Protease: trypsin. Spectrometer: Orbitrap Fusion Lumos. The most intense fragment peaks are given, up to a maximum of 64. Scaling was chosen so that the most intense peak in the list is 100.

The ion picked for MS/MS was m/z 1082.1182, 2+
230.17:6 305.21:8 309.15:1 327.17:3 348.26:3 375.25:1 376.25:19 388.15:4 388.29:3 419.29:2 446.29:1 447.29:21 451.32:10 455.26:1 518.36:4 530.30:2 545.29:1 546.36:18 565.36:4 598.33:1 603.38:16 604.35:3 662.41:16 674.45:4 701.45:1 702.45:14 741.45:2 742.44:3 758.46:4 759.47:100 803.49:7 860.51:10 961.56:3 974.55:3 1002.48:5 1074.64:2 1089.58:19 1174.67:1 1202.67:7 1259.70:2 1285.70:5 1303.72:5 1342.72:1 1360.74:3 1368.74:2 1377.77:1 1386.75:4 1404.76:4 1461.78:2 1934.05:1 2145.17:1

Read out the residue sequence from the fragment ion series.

With m/z 1082.1182 and charge 2+, the precursor has a neutral mass of 2162.222 Da.

y ions: C-terminus first, starting mass water plus a proton (19.018):
y1 451.32: +432.30 = K(+304.21)
y2 565.36: +114.04 = N
y3 662.41: +97.05 = P
y4 759.47: +97.06 = P
y6 961.56: +202.09 = a mass that would fit A + M, or C + V, or T + T
y7 1074.64: +113.08 = L/I
y 1360.74: +286.10 = a stretch of undetermined residues
y 1461.78: +101.04 = T
What is left from the last y ion to MH+: 701.45 = a stretch of undetermined residues

b ladder as read from the N-terminus, with a proton (1.007) as the base:
b1 376.25: +375.24 = A with the terminal +304.21
b2 447.29: +71.04 = A
b3 546.36: +99.07 = V
b4 603.38: +57.02 = G
b5 702.45: +99.07 = V
b6 803.49: +101.04 = T
b7 860.51: +57.02 = G
b8 974.55: +114.04 = N
b9 1089.58: +115.03 = D
b10 1202.67: +113.09 = L/I
b11 1303.72: +101.05 = T
b12 1404.76: +101.04 = T

The matching peptide is (tmtpro)-AAVGVTGNDITTPPNK(tmtpro); 2162.219 Da is its calculated mass. The steps do not tell L from I, so the letters chosen there are not shown by the ladders.

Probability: 0.99
Assigned peaks:
  305.21 tag ion
  309.15 int PPN
  348.26 a1
  376.25 b1
  388.15 int TGND
  419.29 a2
  447.29 b2
  451.32 y1
  518.36 a3
  546.36 b3
  565.36 y2
  603.38 b4
  662.41 y3
  674.45 a5
  702.45 b5
  741.45 y4-H2O
  742.44 y4-NH3
  759.47 y4
  803.49 b6
  860.51 b7
  961.56 y6
  974.55 b8
  1074.64 y7
  1089.58 b9
  1174.67 a10
  1202.67 b10
  1285.70 b11-H2O
  1303.72 b11
  1342.72 y10-H2O
  1360.74 y10
  1386.75 b12-H2O
  1404.76 b12
  1461.78 y11